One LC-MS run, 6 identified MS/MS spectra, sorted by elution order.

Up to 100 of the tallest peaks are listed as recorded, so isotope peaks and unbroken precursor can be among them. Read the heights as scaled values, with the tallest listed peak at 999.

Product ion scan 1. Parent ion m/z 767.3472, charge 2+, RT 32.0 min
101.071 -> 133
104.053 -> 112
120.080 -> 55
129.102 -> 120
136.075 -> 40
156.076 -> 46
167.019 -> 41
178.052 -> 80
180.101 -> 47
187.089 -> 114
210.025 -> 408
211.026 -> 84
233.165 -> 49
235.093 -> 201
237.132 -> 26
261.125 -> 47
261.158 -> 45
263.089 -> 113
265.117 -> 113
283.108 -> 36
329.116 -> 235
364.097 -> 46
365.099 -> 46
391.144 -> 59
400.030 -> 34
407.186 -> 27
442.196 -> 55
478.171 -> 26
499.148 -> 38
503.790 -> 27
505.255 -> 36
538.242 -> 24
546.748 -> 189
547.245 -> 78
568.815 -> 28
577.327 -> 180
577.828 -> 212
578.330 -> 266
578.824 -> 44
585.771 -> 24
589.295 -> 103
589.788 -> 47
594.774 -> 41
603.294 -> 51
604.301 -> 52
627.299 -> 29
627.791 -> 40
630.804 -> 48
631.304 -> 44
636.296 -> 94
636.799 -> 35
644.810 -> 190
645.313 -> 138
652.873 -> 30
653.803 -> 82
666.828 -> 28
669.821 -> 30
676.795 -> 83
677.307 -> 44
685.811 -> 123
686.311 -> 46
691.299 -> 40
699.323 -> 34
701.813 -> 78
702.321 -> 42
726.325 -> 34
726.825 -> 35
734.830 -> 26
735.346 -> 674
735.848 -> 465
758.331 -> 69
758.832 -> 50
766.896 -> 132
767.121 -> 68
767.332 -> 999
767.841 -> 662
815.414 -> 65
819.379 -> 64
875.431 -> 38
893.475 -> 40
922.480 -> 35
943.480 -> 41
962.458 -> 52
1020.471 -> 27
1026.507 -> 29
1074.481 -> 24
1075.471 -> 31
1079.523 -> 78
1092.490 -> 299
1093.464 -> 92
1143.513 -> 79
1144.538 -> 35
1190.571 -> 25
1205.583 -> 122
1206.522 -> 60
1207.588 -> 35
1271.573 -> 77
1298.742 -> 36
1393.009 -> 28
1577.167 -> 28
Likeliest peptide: MMQSGRKGTDIM(+15.99)Y [high]
Monoisotopic mass: 1532.6786 Da; Mass error: +0.8 ppm; Intensity explained: 39%; Protein match: ADP/ATP translocase 2 (SLC25A5, P05141); Peptide ends: one end was not made by the enzyme
Peak identities: [(329.116, "y2"), (442.196, "y3"), (636.296, "y11^2"), (701.813, "y12^2"), (263.089, "b2"), (391.144, "b3"), (478.171, "b4"), (691.299, "b6"), (819.379, "b7"), (1092.490, "b10"), (546.748, "b10^2"), (1205.583, "b11"), (603.294, "b11^2"), (676.795, "b12^2"), (265.117, "y2-CH4SO"), (604.301, "y11-CH4SO^2"), (627.299, "y11-H2O^2"), (627.791, "y11-NH3^2"), (669.821, "y12-CH4SO^2"), (1074.481, "b10-H2O"), (1075.471, "b10-NH3"), (538.242, "b10-NH3^2"), (594.774, "b11-NH3^2"), (235.093, "a2"), (735.346, "precursor-CH4SO^2"), (758.331, "precursor-H2O^2"), (101.071, "immonium Q"), (104.053, "immonium M"), (136.075, "immonium Y"), (547.245, "b10^2 13C"), (636.799, "y11^2 13C"), (702.321, "y12^2 13C"), (735.848, "precursor-CH4SO^2 13C"), (758.832, "precursor-H2O^2 13C")]

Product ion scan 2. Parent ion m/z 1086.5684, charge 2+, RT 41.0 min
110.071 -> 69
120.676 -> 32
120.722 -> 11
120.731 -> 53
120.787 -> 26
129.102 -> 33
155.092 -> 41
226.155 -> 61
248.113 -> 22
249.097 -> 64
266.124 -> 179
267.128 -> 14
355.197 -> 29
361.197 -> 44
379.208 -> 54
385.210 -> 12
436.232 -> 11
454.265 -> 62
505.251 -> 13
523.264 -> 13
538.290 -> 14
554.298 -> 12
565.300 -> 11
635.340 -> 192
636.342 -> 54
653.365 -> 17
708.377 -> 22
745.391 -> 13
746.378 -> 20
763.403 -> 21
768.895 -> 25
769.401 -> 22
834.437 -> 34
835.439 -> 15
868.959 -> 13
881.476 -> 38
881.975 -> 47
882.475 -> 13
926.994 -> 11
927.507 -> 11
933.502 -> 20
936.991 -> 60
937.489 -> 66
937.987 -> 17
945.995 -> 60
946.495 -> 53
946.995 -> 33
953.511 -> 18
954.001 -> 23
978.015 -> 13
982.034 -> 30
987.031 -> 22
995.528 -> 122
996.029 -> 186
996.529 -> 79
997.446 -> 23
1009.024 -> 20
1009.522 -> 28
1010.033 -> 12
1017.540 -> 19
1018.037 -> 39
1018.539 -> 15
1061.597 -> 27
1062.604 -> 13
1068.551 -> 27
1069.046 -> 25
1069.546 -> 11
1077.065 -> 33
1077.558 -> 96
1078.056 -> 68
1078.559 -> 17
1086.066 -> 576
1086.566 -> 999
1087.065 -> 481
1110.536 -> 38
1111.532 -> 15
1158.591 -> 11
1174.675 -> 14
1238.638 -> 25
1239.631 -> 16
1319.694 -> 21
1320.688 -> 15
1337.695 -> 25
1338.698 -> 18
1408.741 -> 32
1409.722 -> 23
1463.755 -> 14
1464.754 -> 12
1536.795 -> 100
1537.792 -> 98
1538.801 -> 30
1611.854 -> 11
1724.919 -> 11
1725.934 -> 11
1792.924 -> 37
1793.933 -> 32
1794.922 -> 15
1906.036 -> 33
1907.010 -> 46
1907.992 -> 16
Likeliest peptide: HQIGSGKC(+57.02)EIKVAQPKEVY isolated at M+1 [high]
Monoisotopic mass: 2170.1205 Da; Intensity explained: 90%; Protein match: Heterogeneous nuclear ribonucleoprotein D-like (HNRNPDL, O14979)
Peak identities: [(538.290, "y4"), (635.340, "y5"), (763.403, "y6"), (834.437, "y7"), (933.502, "y8"), (1061.597, "y9"), (1174.675, "y10"), (1463.755, "y12"), (1792.924, "y16"), (1906.036, "y17"), (953.511, "y17^2"), (1017.540, "y18^2"), (266.124, "b2"), (379.208, "b3"), (436.232, "b4"), (523.264, "b5"), (708.377, "b7"), (997.446, "b9"), (1110.536, "b10"), (1238.638, "b11"), (1337.695, "b12"), (1408.741, "b13"), (1536.795, "b14"), (768.895, "b14^2"), (881.476, "b16^2"), (945.995, "b17^2"), (995.528, "b18^2"), (745.391, "y6-H2O"), (746.378, "y6-NH3"), (1009.024, "y18-NH3^2"), (248.113, "b2-H2O"), (249.097, "b2-NH3"), (361.197, "b3-H2O"), (505.251, "b5-H2O"), (1319.694, "b12-H2O"), (936.991, "b17-H2O^2"), (987.031, "b18-NH3^2"), (1077.065, "precursor-H2O^2"), (1077.558, "precursor-NH3^2"), (1086.066, "precursor^2"), (226.155, "internal-PK"), (355.197, "internal-PKE"), (454.265, "internal-PKEV"), (110.071, "immonium H"), (267.128, "b2 13C"), (636.342, "y5 13C"), (769.401, "b14^2 13C"), (835.439, "y7 13C"), (881.975, "b16^2 13C"), (882.475, "b16^2 13C2"), (937.489, "b17-H2O^2 13C"), (937.987, "b17-H2O^2 13C2"), (946.495, "b17^2 13C"), (946.995, "b17^2 13C2"), (996.029, "b18^2 13C"), (996.529, "b18^2 13C2"), (1009.522, "y18-NH3^2 13C"), (1018.037, "y18^2 13C"), (1018.539, "y18^2 13C2"), (1062.604, "y9 13C"), (1078.056, "precursor-NH3^2 13C"), (1078.559, "precursor-NH3^2 13C2"), (1086.566, "precursor^2 13C"), (1087.065, "precursor^2 13C2"), (1111.532, "b10 13C"), (1239.631, "b11 13C"), (1320.688, "b12-H2O 13C"), (1338.698, "b12 13C"), (1464.754, "y12 13C"), (1537.792, "b14 13C"), (1538.801, "b14 13C2"), (1793.933, "y16 13C"), (1794.922, "y16 13C2")]

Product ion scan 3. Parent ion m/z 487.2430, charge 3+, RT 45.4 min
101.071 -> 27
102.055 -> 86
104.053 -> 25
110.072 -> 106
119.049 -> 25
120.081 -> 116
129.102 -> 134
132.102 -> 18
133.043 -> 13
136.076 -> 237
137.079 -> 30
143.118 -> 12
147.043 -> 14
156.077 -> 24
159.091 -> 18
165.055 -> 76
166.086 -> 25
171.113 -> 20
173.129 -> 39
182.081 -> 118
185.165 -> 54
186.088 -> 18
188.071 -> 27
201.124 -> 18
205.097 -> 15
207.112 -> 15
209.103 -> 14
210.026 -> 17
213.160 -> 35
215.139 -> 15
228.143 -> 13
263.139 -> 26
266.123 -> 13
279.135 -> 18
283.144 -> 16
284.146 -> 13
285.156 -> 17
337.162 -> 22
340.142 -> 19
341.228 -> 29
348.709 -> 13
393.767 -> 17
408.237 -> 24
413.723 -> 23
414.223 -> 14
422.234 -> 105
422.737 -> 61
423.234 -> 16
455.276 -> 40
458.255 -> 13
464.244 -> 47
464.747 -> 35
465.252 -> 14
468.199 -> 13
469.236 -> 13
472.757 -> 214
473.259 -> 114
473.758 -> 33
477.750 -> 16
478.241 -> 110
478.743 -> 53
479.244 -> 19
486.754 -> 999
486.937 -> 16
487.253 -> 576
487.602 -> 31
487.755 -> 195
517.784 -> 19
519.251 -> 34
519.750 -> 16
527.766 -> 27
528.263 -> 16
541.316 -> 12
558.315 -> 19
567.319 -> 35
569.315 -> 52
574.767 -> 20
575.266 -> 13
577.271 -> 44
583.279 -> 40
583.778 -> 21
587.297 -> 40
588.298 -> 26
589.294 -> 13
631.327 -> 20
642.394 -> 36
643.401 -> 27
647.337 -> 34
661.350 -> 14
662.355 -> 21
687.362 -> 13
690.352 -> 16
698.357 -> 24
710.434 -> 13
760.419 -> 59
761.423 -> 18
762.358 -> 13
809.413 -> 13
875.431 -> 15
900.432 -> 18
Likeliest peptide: RAINNEMAHQLY [high]
Monoisotopic mass: 1458.7038 Da; Mass error: +2.3 ppm; Intensity explained: 20%; Protein match: Engulfment and cell motility protein 1 (ELMO1, Q92556); Peptide ends: one end was not made by the enzyme
Peak identities: [(182.081, "y1"), (631.327, "y5"), (762.358, "y6"), (228.143, "b2"), (341.228, "b3"), (455.276, "b4"), (569.315, "b5"), (285.156, "b5^2"), (698.357, "b6"), (900.432, "b8"), (519.251, "b9^2"), (583.279, "b10^2"), (574.767, "b10-NH3^2"), (541.316, "a5"), (337.162, "internal-AHQ"), (340.142, "internal-MAH"), (468.199, "internal-MAHQ"), (101.071, "immonium Q"), (102.055, "immonium E"), (104.053, "immonium M"), (110.072, "immonium H"), (136.076, "immonium Y"), (137.079, "immonium Y 13C"), (519.750, "b9^2 13C"), (575.266, "b10-NH3^2 13C"), (583.778, "b10^2 13C")]

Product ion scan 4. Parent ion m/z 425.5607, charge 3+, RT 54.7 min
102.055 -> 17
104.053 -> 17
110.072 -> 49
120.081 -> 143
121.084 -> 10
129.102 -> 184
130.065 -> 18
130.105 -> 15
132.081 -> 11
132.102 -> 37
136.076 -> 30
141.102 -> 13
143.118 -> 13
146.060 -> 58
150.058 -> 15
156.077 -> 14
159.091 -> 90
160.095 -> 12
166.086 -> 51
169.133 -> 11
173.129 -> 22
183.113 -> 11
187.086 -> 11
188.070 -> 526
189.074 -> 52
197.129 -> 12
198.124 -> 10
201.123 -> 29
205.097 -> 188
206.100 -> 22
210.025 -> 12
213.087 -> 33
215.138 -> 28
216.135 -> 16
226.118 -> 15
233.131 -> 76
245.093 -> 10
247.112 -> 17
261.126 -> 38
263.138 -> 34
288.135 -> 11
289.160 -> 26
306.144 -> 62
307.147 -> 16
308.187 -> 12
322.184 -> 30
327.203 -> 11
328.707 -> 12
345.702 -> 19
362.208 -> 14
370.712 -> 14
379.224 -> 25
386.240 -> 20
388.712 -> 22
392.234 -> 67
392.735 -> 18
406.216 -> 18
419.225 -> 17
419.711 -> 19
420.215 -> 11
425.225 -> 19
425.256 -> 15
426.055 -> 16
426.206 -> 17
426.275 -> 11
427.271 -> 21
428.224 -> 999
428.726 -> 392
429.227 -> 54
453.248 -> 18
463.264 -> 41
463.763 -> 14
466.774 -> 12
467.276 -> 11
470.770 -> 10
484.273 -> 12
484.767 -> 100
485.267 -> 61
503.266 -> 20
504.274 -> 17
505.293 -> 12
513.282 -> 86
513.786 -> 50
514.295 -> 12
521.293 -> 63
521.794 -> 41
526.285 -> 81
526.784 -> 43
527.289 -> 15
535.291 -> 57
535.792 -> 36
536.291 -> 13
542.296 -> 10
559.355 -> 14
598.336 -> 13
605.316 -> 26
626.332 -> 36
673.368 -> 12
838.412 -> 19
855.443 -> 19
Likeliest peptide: RRTTGAPDITW isolated at M+1 [high]
Monoisotopic mass: 1272.6575 Da; Intensity explained: 51%; Protein match: Periphilin-1 (PPHLN1, Q8NEY8)
Peak identities: [(205.097, "y1"), (306.144, "y2"), (419.225, "y3"), (322.184, "b6^2"), (370.712, "b7^2"), (855.443, "b8"), (428.224, "b8^2"), (484.767, "b9^2"), (535.291, "b10^2"), (187.086, "y1-H2O"), (288.135, "y2-H2O"), (626.332, "b6-NH3"), (838.412, "b8-NH3"), (419.711, "b8-NH3^2"), (526.285, "b10-H2O^2"), (425.225, "precursor^3"), (197.129, "internal-IT-H2O"), (213.087, "internal-PD"), (215.138, "internal-IT"), (226.118, "internal-GAP"), (159.091, "immonium W"), (160.095, "immonium W 13C"), (206.100, "y1 13C"), (307.147, "y2 13C"), (420.215, "b8-NH3^2 13C"), (428.726, "b8^2 13C"), (429.227, "b8^2 13C2"), (485.267, "b9^2 13C"), (526.784, "b10-H2O^2 13C"), (527.289, "b10-H2O^2 13C2"), (535.792, "b10^2 13C"), (536.291, "b10^2 13C2")]

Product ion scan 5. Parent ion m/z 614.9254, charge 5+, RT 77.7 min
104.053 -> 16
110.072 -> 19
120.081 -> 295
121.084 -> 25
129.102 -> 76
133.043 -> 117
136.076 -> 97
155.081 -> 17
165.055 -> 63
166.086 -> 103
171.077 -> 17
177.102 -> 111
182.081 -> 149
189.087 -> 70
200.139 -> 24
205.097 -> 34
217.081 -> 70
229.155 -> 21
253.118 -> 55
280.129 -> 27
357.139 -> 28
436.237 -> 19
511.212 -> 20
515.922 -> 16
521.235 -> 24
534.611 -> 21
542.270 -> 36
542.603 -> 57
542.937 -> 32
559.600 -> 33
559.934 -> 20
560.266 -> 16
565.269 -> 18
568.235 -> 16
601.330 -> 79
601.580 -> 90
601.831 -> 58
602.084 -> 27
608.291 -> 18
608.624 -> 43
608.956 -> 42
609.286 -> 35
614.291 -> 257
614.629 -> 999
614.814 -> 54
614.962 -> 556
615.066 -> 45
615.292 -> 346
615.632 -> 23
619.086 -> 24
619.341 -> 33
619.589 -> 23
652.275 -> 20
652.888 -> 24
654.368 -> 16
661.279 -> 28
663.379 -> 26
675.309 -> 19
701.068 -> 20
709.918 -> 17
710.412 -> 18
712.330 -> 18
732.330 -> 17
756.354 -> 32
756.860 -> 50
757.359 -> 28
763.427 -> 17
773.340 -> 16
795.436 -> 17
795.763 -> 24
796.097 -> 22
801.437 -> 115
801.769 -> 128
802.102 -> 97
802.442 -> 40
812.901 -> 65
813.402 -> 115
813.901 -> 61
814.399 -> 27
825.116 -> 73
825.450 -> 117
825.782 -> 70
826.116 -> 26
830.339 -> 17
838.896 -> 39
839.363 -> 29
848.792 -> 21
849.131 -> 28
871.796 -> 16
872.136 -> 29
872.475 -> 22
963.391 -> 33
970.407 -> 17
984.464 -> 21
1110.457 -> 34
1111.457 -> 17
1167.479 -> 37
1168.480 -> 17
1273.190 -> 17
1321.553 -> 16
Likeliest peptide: AKNSKPIHTTILNPHVHVIGEDAAC(+57.02)IAY isolated at M+1 [fairly high]
Monoisotopic mass: 3068.5866 Da; Intensity explained: 20%; Protein match: Calcium/calmodulin-dependent protein kinase type II subunit beta (CAMK2B, Q13554)
Peak identities: [(182.081, "y1"), (253.118, "y2"), (200.139, "b2"), (652.888, "b12^2"), (663.379, "b18^3"), (701.068, "b19^3"), (801.437, "b22^3"), (825.116, "b23^3"), (848.792, "b24^3"), (110.072, "immonium H"), (133.043, "immonium C(cam)"), (136.076, "immonium Y"), (801.769, "b22^3 13C"), (802.102, "b22^3 13C2"), (802.442, "b22^3 13C3"), (825.450, "b23^3 13C"), (825.782, "b23^3 13C2"), (826.116, "b23^3 13C3"), (849.131, "b24^3 13C")]

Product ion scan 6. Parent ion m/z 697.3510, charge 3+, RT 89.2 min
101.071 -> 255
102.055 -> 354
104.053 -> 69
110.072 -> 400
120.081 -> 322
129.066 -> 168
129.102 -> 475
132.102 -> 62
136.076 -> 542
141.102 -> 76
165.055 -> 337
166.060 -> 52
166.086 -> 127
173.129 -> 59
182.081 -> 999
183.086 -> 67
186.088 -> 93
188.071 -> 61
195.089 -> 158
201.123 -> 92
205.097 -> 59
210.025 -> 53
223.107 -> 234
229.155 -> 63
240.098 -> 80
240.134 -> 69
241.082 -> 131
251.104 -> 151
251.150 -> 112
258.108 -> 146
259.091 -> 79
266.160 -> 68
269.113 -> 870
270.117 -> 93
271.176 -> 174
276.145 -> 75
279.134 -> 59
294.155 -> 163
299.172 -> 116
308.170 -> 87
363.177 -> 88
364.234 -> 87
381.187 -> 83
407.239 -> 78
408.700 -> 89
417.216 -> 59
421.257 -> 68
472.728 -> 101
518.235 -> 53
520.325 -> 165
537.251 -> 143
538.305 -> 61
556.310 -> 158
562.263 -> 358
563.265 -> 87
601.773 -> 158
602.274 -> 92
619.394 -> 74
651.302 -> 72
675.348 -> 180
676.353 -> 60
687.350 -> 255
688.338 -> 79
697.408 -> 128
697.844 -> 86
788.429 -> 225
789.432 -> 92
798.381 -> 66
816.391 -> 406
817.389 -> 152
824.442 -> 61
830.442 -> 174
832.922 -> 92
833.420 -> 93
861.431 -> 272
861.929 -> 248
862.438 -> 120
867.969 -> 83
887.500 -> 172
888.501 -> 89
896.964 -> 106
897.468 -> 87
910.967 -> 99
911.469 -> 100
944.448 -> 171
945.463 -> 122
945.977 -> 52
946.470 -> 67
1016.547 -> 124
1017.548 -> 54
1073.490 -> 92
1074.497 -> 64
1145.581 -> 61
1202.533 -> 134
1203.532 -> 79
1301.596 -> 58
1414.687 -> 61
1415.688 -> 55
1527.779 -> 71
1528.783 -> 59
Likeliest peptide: AGGLKEMEQEEVLIHGVSY isolated at M+1 [high]
Monoisotopic mass: 2088.0198 Da; Intensity explained: 75%; Protein match: Kelch-like protein 22 (KLHL22, Q53GT1)
Peak identities: [(182.081, "y1"), (269.113, "y2"), (562.263, "y5"), (675.348, "y6"), (788.429, "y7"), (887.500, "y8"), (1016.547, "y9"), (1145.581, "y10"), (129.066, "b2"), (186.088, "b3"), (299.172, "b4"), (556.310, "b6"), (687.350, "b7"), (816.391, "b8"), (408.700, "b8^2"), (944.448, "b9"), (472.728, "b9^2"), (1073.490, "b10"), (537.251, "b10^2"), (1202.533, "b11"), (601.773, "b11^2"), (1301.596, "b12"), (651.302, "b12^2"), (1414.687, "b13"), (1527.779, "b14"), (832.922, "b15^2"), (861.431, "b16^2"), (910.967, "b17^2"), (251.104, "y2-H2O"), (538.305, "b6-H2O"), (798.381, "b8-H2O"), (945.977, "b18-NH3^2"), (101.071, "a2"), (271.176, "a4"), (195.089, "internal-HG"), (240.098, "internal-EQ-H2O"), (241.082, "internal-EE-H2O"), (251.150, "internal-IH"), (258.108, "internal-EQ"), (259.091, "internal-EE"), (294.155, "internal-HGV"), (308.170, "internal-IHG"), (364.234, "internal-LIH"), (381.187, "internal-HGVS"), (407.239, "internal-IHGV"), (421.257, "internal-LIHG"), (102.055, "immonium E"), (104.053, "immonium M"), (110.072, "immonium H"), (136.076, "immonium Y"), (183.086, "y1 13C"), (270.117, "y2 13C"), (563.265, "y5 13C"), (602.274, "b11^2 13C"), (676.353, "y6 13C"), (789.432, "y7 13C"), (817.389, "b8 13C"), (833.420, "b15^2 13C"), (861.929, "b16^2 13C"), (862.438, "b16^2 13C2"), (888.501, "y8 13C"), (911.469, "b17^2 13C"), (946.470, "b18-NH3^2 13C"), (1017.548, "y9 13C"), (1074.497, "b10 13C"), (1203.532, "b11 13C"), (1415.688, "b13 13C"), (1528.783, "b14 13C")]

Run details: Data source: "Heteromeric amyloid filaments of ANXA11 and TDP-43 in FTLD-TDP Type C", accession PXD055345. The material is from Homo sapiens. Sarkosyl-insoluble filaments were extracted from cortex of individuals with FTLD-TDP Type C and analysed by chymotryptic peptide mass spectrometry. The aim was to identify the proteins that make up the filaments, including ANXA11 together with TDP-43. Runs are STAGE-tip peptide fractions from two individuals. Recorded for this sample: material: prefrontal cortex, sarkosyl-insoluble filament extract; clinical group: FTLD-TDP type C; extract: sarkosyl-insoluble, chymotrypsin digest; fraction: 3. For digestion, chymotrypsin was used. Spectra were acquired by HCD fragmentation; the instrument was Q Exactive Plus.